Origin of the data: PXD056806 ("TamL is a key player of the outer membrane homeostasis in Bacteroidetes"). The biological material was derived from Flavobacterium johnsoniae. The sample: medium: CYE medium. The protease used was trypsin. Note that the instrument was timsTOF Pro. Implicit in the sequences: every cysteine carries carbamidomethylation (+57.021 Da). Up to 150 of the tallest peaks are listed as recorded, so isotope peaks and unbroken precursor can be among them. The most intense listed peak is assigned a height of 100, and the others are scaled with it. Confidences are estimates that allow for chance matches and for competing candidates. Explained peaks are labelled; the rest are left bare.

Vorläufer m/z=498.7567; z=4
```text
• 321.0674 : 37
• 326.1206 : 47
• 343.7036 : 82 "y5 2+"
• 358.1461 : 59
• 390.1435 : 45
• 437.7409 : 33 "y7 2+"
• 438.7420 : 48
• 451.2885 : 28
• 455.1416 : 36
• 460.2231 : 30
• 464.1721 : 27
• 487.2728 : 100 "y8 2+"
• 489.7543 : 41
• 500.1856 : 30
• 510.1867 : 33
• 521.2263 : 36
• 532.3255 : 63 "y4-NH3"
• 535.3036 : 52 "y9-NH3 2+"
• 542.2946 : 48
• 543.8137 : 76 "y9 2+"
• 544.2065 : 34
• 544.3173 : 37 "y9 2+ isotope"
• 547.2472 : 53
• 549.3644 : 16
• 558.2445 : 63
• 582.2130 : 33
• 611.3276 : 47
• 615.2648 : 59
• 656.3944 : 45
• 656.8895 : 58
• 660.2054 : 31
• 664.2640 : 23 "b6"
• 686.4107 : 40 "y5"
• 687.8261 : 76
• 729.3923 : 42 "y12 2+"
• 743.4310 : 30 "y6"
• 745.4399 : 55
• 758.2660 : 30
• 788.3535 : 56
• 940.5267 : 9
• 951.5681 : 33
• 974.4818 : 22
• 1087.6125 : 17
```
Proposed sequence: GYANEEELIVMGHVFKR (fairly high)
PTMs: none
Share of listed intensity explained: 31%
Bond coverage: 7 of 16
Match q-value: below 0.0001
Measured neutral mass: 1990.998 Da